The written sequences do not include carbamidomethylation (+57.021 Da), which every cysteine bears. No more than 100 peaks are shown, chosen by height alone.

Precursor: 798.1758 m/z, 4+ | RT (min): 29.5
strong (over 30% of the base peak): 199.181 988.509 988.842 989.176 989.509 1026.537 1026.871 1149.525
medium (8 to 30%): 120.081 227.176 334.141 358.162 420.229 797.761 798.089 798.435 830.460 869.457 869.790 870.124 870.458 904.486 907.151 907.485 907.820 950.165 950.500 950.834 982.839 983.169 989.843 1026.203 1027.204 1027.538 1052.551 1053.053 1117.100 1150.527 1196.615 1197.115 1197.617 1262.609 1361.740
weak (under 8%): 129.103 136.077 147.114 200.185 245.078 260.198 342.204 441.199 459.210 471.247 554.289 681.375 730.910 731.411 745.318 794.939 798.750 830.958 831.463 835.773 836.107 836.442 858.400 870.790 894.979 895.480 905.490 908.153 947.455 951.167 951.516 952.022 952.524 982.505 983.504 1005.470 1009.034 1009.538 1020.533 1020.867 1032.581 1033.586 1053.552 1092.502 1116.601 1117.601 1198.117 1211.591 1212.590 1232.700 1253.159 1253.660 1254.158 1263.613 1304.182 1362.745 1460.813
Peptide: ILDELTLCKSDLEAQVESLKEELICLK
Confidence: 50%
Other contenders: ILDELTLCKSDLEAQVESLKEELLCLK (confidence 50%)
Mass alone cannot separate the I and L versions.
Peak annotations (top candidate):
ion	m/z
y1-H2O	129.10
y1	147.11
a2	199.18
a2 M+1	200.19
b2	227.18
internal DE	245.08
y2	260.20
b3	342.20
internal LDE	358.16
y3	420.23
internal DELT	459.21
b4	471.25
y11++	681.38
y12++	730.91
y12++ M+1	731.41
y13++	794.94
y14++	830.46
y14++ M+1	830.96
y14++ M+2	831.46
y21+++	835.77
y21+++ M+1	836.11
y21+++ M+2	836.44
y22+++	869.46
y22+++ M+1	869.79
y22+++ M+2	870.12
y22+++ M+3	870.46
y15++	894.98
y15++ M+1	895.48
y7	904.49
y7 M+1	905.49
y23+++	907.15
y23+++ M+1	907.49
y23+++ M+2	907.82
y23+++ M+3	908.15
y24+++	950.17
y24+++ M+1	950.50
y24+++ M+2	950.83
y24+++ M+3	951.17
y16++	951.52
y16++ M+1	952.02
y16++ M+2	952.52
y25+++	988.51
y25+++ M+1	988.84
y25+++ M+2	989.18
y25+++ M+3	989.51
y17++	1009.03
y17++ M+1	1009.54
y26+++	1026.20
y26+++ M+1	1026.54
y26+++ M+2	1026.87
y26+++ M+3	1027.20
y8	1032.58
y8 M+1	1033.59
y18++	1052.55
y18++ M+1	1053.05
y18++ M+2	1053.55
y19++	1116.60
y19++ M+1	1117.10
y19++ M+2	1117.60
y20++	1196.62
y20++ M+1	1197.12
y20++ M+2	1197.62
y20++ M+3	1198.12
y10	1232.70
y21++	1253.16
y21++ M+1	1253.66
y21++ M+2	1254.16
y11	1361.74
y11 M+1	1362.75
y12	1460.81

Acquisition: The proteins had been digested by trypsin. Fragmentation was carried out by HCD, with Orbitrap Fusion Lumos as the instrument.